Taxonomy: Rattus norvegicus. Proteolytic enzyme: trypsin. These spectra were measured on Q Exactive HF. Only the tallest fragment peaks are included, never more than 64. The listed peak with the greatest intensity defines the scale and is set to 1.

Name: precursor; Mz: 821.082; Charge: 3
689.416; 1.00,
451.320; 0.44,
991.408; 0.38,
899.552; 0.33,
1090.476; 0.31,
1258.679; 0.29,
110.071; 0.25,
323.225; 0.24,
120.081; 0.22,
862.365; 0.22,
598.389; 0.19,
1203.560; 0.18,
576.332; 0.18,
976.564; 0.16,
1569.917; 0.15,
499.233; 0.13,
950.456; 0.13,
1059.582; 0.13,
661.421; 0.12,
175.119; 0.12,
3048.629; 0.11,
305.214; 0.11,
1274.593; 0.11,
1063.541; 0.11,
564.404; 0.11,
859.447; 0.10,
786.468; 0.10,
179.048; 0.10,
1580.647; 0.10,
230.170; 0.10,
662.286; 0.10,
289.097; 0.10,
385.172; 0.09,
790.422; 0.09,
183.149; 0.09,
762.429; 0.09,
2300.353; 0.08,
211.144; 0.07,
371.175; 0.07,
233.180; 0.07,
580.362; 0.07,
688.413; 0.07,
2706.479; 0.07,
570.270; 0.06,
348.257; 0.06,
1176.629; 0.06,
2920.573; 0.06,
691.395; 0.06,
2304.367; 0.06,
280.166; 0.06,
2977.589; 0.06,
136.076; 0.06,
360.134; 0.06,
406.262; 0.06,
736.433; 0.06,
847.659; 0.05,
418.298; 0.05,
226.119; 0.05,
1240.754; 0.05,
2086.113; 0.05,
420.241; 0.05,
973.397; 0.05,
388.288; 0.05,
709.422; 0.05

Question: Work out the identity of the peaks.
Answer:
* 175.119 = y1
* 183.149 = int LP-CO
* 211.144 = int LP
* 289.097 = int C[+57.0215]Q
* 305.214 = intact tag
* 360.134 = int C[+57.0215]QA
* 371.175 = int PLC[+57.0215]
* 420.241 = b1
* 499.233 = int PLC[+57.0215]Q
* 570.270 = int PLC[+57.0215]QA
* 576.332 = b3
* 661.421 = a4
* 662.286 = y6
* 689.416 = b4
* 786.468 = b5
* 862.365 = y8
* 899.552 = b6
* 973.397 = y9-H2O
* 991.408 = y9
* 1059.582 = b7
* 1090.476 = y10
* 1203.560 = y11
* 1258.679 = b9
* 1274.593 = y12

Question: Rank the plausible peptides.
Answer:
1. [+304.2071]-DVGLPLC[+57.0215]QALVEAENGNSDR (high)